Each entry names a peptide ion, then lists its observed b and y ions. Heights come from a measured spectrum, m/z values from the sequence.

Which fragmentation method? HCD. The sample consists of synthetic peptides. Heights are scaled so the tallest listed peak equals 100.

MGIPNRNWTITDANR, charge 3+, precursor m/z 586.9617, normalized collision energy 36
175.119 / 15 "y1"
189.069 / 22 "b2"
302.153 / 7 "b3"
360.199 / 40 "y3"
475.226 / 11 "y4"
576.274 / 30 "y5"
623.818 / 3 "y10^2+"
680.839 / 4 "y11^2+"
689.358 / 19 "y6"
729.366 / 100 "y12^2+"
783.393 / 3 "b7"
785.908 / 3 "y13^2+"
790.405 / 11 "y7"
814.419 / 21 "y14^2+"
976.485 / 3 "y8"
1090.528 / 5 "y9"

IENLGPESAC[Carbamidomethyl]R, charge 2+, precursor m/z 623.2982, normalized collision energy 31
175.119 / 3 "y1"
243.134 / 25 "b2"
335.150 / 3 "y2"
357.177 / 38 "b3"
360.161 / 5 "y6^2+"
388.671 / 4 "y7^2+"
406.187 / 3 "y3"
445.213 / 3 "y8^2+"
470.261 / 3 "b4"
493.219 / 11 "y4"
527.282 / 2 "b5"
622.261 / 3 "y5"
719.314 / 51 "y6"
776.336 / 100 "y7"
889.420 / 20 "y8"
1003.463 / 28 "y9"
1132.505 / 6 "y10"

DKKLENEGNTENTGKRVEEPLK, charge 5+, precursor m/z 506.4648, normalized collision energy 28
147.113 / 22 "y1"
244.129 / 5 "b2"
260.197 / 2 "y2"
357.250 / 10 "y3"
386.228 / 6 "y10^3+"
424.242 / 21 "y11^3+"
429.222 / 6 "b7^2+"
457.733 / 7 "b8^2+"
467.256 / 4 "y12^3+"
486.292 / 4 "y4"
491.899 / 3 "b13^3+"
500.939 / 19 "y13^3+"
514.754 / 23 "b9^2+"
528.314 / 29 "y9^2+"
538.953 / 7 "y14^3+"
557.960 / 23 "y15^3+"
565.278 / 30 "b10^2+"
578.838 / 36 "y10^2+"
615.335 / 4 "y5"
629.799 / 15 "b11^2+"
635.859 / 100 "y11^2+"
686.821 / 6 "b12^2+"
700.381 / 11 "y12^2+"
724.689 / 6 "b19^3+"
750.904 / 7 "y13^2+"
914.458 / 5 "b8"